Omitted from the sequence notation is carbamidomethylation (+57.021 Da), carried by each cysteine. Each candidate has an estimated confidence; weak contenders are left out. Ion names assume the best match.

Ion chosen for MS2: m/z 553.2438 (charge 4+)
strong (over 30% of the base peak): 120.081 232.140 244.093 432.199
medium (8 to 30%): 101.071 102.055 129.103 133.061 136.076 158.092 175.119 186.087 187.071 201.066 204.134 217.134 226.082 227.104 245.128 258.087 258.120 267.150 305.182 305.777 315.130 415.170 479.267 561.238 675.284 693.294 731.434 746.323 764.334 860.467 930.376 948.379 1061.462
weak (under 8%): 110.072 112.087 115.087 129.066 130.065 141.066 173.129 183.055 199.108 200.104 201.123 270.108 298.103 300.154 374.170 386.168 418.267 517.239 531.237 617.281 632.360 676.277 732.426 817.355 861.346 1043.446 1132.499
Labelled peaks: Imm-Q 101.071, Imm-E 102.055, Imm-H 110.072, Imm-R-NH3 112.087, Imm-F 120.081, y1-NH3 158.092, y1 175.119, y2 232.140, a2 267.150, LAD internal 300.154, ADQ internal 315.130, ADQA internal 386.168, y3-H2O 432.199, b10 2+ 531.237, y4-H2O 561.238, b6 617.281, y5-H2O 675.284, y5-NH3 676.277, y5 693.294, b7 746.323, y6 764.334, y7-H2O 817.355, b8 861.346, b9-H2O 930.376, b9 948.379, b10-H2O 1043.446, b10 1061.462, b11 1132.499
Candidates, best first:
#1 FFGHGAEDSLADQAANEW(diox)GR [85%]
PTMs: dioxidation on W18 | Mass error: +0.0 ppm | Explained intensity: 57% | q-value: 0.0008 | Source protein: Serum amyloid A-1 protein (SAA1, P0DJI8) | Position in protein: 86-105 | Order not shown by the fragments: F1-A6, D12-A14, N16-W18

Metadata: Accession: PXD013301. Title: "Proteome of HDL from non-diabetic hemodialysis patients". The material is from Homo sapiens. The study characterises the protein composition of HDL particles isolated from plasma of non-diabetic hemodialysis patients and compares it with HDL from healthy potential kidney donors. Label-free quantification identifies HDL proteins that are more or less abundant in hemodialysis patients. The sample: material: HDL from plasma; clinical group: hemodialysis, non-diabetic. Protein digestion was performed with trypsin. Note that the instrument was Q Exactive.